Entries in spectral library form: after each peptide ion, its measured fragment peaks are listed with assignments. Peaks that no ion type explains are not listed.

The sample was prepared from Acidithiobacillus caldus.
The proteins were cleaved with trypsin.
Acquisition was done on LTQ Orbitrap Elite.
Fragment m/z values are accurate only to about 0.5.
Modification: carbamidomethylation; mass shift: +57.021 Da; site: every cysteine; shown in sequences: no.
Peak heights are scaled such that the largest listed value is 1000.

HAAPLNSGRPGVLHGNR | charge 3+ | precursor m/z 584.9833
181.0; 22 [a2]
209.0; 174 [b2]
262.1; 219 [b3-H2O]
280.1; 81 [b3]
425.2; 27 [y8++]
452.7; 57 [b9++]
575.3; 198 [y11++]
737.4; 894 [y14++]
772.9; 1000 [y15++]
808.4; 502 [y16++]
849.4; 57 [y8]
850.4; 28 [y8 13C]
ID confidence: near certain